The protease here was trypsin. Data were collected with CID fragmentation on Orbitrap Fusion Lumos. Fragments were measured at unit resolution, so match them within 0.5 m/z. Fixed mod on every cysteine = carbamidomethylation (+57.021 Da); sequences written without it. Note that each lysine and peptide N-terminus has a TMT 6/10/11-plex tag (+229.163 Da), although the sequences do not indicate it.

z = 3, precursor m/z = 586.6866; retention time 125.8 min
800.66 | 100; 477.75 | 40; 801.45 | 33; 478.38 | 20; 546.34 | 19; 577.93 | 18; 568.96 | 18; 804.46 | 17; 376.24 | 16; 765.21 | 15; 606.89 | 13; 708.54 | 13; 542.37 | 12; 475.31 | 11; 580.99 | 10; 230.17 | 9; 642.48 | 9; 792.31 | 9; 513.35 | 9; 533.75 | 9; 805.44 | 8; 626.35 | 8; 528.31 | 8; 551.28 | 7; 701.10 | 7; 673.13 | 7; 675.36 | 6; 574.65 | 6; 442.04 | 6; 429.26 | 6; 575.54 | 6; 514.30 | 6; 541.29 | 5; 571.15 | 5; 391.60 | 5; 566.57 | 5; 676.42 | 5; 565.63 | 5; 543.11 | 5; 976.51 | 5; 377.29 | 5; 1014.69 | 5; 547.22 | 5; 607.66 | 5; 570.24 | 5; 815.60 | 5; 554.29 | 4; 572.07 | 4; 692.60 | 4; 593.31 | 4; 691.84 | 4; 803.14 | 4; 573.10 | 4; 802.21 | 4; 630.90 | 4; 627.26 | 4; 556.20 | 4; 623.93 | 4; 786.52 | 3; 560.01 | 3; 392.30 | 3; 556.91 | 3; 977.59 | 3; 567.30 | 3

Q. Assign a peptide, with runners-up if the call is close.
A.
1. LAVLRGDEEAVK, probability 0.99

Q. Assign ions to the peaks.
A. 376.24 = y1, 377.29 = y1 isotope, 475.31 = y2, 477.75 = b7 2+, 513.35 = b3, 528.31 = y3-H2O, 533.75 = b8-NH3 2+ or b8-H2O 2+, 542.37 = b8 2+, 546.34 = y3, 547.22 = y3 isotope, 580.99 = precursor-H2O 3+, 606.89 = b9 2+, 626.35 = b4, 627.26 = b4 isotope, 642.48 = b10 2+, 675.36 = y4, 691.84 = b11 2+, 708.54 = y11 2+, 786.52 = y5-H2O, 804.46 = y5, 805.44 = y5 isotope, 976.51 = y7, 977.59 = y7 isotope